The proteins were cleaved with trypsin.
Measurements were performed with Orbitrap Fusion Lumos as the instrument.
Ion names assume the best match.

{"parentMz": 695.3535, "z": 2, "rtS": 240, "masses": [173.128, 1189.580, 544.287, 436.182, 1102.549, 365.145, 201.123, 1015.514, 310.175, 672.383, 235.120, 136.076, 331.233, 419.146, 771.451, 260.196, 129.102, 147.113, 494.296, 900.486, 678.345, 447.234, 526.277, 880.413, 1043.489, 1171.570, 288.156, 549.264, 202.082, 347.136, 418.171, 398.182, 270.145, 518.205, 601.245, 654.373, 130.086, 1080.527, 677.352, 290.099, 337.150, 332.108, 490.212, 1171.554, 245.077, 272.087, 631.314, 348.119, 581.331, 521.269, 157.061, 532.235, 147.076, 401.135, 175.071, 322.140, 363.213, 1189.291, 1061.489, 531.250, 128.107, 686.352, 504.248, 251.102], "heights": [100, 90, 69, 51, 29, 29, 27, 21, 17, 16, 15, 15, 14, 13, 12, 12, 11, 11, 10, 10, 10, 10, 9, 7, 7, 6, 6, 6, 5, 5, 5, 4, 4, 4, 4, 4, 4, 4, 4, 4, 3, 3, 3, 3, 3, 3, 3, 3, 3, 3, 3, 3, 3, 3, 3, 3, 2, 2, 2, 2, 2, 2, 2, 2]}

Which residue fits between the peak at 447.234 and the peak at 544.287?
The observed gap, 97.053, agrees with the residue mass of proline (P), 97.053.

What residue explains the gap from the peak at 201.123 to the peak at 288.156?
The separation is 87.033, consistent with serine (S) at residue mass 87.032.

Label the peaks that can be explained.
147.113 y1 | 310.175 y2 | 447.234 y3 | 544.287 y4 | 672.383 y5 | 771.451 y6 | 900.486 y7 | 1015.514 y8 | 1102.549 y9 | 1189.580 y10 | 201.123 b2 | 288.156 b3 | 490.212 b5 | 1080.527 b10 | 129.102 y1-H2O | 130.086 y1-NH3 | 526.277 y4-H2O | 1171.570 y10-H2O | 270.145 b3-H2O | 601.245 b6-H2O | 173.128 a2 | 686.352 p-H2O²⁺ | 147.076 internal SS-CO | 157.061 internal SS-H2O | 175.071 internal SS | 235.120 internal PH | 245.077 internal DE | 272.087 internal SSD-H2O | 290.099 internal SSD | 332.108 internal SDE | 363.213 internal KPH | 398.182 internal PHY | 136.076 Y immonium

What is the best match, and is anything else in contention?
SISSDEVKPHYK
How sure: confident

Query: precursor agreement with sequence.
The mass error is -0.8 ppm, as the calculated m/z is 695.3541.

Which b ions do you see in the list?
b2, b3, b5 and b10.

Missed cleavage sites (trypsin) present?
There are none.